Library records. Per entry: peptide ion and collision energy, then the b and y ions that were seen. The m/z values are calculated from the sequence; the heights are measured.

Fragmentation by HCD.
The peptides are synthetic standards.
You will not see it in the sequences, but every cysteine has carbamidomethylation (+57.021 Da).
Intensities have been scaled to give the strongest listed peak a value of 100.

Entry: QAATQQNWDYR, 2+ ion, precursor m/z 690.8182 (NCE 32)
136.074, int 2 "Y immonium"
175.119, int 14 "y1"
200.103, int 19 "b2"
271.140, int 14 "b3"
338.182, int 100 "y2"
372.188, int 5 "b4"
453.209, int 17 "y3"
500.246, int 2 "b5"
639.289, int 14 "y4"
753.331, int 32 "y5"
881.390, int 37 "y6"
1009.449, int 26 "y7"
1110.496, int 27 "y8"
1181.533, int 36 "y9"
1252.571, int 6 "y10"

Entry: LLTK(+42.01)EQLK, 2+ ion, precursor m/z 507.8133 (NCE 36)
147.113, int 13 "y1"
227.175, int 19 "b2"
260.197, int 10 "y2"
328.223, int 2 "b3"
344.205, int 3 "y5(2+)"
388.255, int 14 "y3"
394.729, int 9 "y6(2+)"
451.271, int 2 "y7(2+)"
517.298, int 30 "y4"
687.404, int 30 "y5"
755.430, int 1 "b6"
788.451, int 100 "y6"
901.535, int 19 "y7"

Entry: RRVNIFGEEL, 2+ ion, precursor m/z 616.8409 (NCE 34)
132.102, int 24 "y1"
261.145, int 9 "y2"
313.210, int 7 "b2"
393.740, int 24 "b6(2+)"
422.251, int 18 "b7(2+)"
486.772, int 100 "b8(2+)"
526.321, int 4 "b4"
551.294, int 95 "b9(2+)"
594.277, int 4 "y5"
639.405, int 5 "b5"
843.495, int 7 "b7"
972.537, int 10 "b8"
1076.573, int 6 "y9"

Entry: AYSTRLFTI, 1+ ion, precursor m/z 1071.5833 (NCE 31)
235.108, int 21 "b2"
322.140, int 14 "b3"
579.289, int 100 "b5"
649.403, int 10 "y5"
692.373, int 21 "b6"
750.451, int 21 "y6"
837.483, int 7 "y7"
839.441, int 21 "b7"
940.489, int 34 "b8"

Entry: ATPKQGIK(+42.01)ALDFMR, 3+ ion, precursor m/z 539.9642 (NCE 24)
173.092, int 13 "b2"
433.758, int 4 "b8(2+)"
453.228, int 5 "y3"
461.744, int 5 "y7(2+)"
469.277, int 1 "b9(2+)"
568.255, int 10 "y4"
674.874, int 3 "y11(2+)"
681.339, int 8 "y5"
696.404, int 1 "b7"
723.400, int 100 "y12(2+)"
752.376, int 13 "y6"
922.482, int 6 "y7"
1092.587, int 1 "y9"
1220.646, int 3 "y10"

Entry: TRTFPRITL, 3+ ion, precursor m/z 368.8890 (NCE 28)
132.102, int 36 "y1"
233.150, int 11 "y2"
258.156, int 18 "b2"
300.197, int 5 "y5(2+)"
359.204, int 43 "b3"
380.217, int 100 "b6(2+)"
436.759, int 20 "b7(2+)"
487.283, int 75 "b8(2+)"
502.335, int 13 "y4"
506.272, int 20 "b4"
599.388, int 79 "y5"